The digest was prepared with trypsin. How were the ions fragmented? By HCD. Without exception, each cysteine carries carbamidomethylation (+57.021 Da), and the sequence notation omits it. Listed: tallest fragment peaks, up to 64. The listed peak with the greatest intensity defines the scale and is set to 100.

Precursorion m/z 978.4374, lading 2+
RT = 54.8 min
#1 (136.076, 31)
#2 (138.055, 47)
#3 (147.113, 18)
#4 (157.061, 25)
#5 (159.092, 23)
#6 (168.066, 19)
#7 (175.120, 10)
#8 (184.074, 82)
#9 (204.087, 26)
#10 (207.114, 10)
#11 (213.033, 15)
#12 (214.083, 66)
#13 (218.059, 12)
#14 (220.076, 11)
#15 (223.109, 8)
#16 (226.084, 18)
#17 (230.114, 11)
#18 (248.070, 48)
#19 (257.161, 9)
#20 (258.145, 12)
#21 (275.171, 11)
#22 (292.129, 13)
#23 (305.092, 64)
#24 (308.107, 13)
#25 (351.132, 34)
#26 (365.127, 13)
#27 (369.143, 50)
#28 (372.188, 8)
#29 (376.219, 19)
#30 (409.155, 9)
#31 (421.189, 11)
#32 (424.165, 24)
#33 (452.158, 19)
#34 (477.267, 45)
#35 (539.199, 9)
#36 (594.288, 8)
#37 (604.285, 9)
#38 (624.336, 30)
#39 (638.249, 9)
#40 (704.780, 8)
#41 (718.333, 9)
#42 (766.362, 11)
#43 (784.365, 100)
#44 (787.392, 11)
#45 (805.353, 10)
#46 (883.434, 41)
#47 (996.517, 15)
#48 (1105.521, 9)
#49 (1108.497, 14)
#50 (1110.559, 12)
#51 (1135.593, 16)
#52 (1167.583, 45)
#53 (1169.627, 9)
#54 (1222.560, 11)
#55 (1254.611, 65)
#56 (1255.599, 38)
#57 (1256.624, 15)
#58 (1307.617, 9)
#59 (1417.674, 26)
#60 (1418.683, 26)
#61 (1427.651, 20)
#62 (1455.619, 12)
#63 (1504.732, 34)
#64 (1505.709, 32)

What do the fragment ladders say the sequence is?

Neutral mass 1954.860 Da (precursor m/z 978.4374, 2+).

The y series is read from the C-terminus and starts from water plus a proton (19.018):
y1 147.113: +128.095 = K
y2 275.171: +128.058 = Q
y3 376.219: +101.048 = T
y4 477.267: +101.048 = T
y5 624.336: +147.069 = F
y6 784.365: +160.029 = C(+57.02)
y7 883.434: +99.069 = V
y8 996.517: +113.083 = L/I
y9 1110.559: +114.042 = N
y10 1167.583: +57.024 = G
y11 1254.611: +87.028 = S
y12 1417.674: +163.063 = Y
Last y ion to whole peptide (MH+): 538.19 = an unread stretch

b ladder (N-terminus first), start = proton (1.007):
b2 248.070: +247.063 = perhaps C(+57.02) + S (order unknown)
b3 305.092: +57.022 = G
b4 452.158: +147.066 = F
b5 539.199: +87.041 = S

Result: {247.063}GFSYSGNLVCFTTQK, incomplete where a mass is shown. L stands for leucine or isoleucine, which have the same mass.

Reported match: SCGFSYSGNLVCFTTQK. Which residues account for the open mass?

The gap of 247.063 is SC[Carbamidomethyl], calculated 247.063.
The whole peptide comes to 1954.855 Da, against 1954.860 measured.

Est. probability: 0.99
Fragment assignments: Imm-Y = 136.076; y1 = 147.113; internal CG = 218.059; a2 = 220.076; internal TQ = 230.114; b2 = 248.070; y2-H2O = 257.161; y2-NH3 = 258.145; y2 = 275.171; internal GFS = 292.129; b3 = 305.092; internal CF = 308.107; internal CGF = 365.127; internal SGNL = 372.188; y3 = 376.219; internal CFT = 409.155; a4 = 424.165; b4 = 452.158; y4 = 477.267; b5 = 539.199; y5 = 624.336; y6-H2O = 766.362; y6 = 784.365; y7 = 883.434; y8 = 996.517; y9 = 1110.559; y10 = 1167.583; y11 = 1254.611; y12 = 1417.674; y12 isotope = 1418.683